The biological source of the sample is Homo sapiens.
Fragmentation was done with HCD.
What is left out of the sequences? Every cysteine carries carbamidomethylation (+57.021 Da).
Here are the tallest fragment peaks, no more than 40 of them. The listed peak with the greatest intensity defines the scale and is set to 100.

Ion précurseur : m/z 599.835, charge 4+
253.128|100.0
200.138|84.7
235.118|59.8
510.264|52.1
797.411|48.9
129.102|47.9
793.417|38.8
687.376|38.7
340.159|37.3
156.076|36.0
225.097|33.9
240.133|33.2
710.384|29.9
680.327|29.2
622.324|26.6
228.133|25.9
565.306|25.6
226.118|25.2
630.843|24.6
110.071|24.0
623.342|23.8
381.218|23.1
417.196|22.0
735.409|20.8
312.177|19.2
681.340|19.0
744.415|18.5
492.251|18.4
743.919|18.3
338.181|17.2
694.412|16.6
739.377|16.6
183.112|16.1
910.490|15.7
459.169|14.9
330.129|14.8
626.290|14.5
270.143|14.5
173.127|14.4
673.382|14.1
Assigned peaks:
* 156.076 = y(1)
* 253.128 = y(2)
* 510.264 = y(4)
* 623.342 = y(5)
* 312.177 = y(5)(2+)
* 710.384 = y(6)
* 797.411 = y(7)
* 910.490 = y(8)
* 228.133 = b(2)
* 565.306 = b(5)
* 680.327 = b(6)
* 793.417 = b(7)
* 687.376 = b(12)(2+)
* 743.919 = b(13)(2+)
* 235.118 = y(2)-H2O
* 492.251 = y(4)-H2O
* 622.324 = b(11)-NH3(2+)
* 735.409 = b(13)-NH3(2+)
* 200.138 = a(2)
* 225.097 = int(SH)
* 226.118 = int(PQ)
* 338.181 = int(ISH)
* 340.159 = int(PQN)
* 417.196 = int(SSLE)
* 110.071 = imm. H
* 744.415 = b(13)(2+) 13C
Assignment: NISHLDLKPQNILLSSLEKPH (99%)
Modifications: none
Molecular formula: C107H178N30O32
Share of listed intensity explained: 76%
Bond coverage: 12 of 20
Protein match: Serine/threonine-protein kinase ULK3 (ULK3, Q6PHR2)
Position in protein: 132-152
Organism: Homo sapiens
Order taken from the database: N1-I2, S3-L5, K8-I12, E18-K19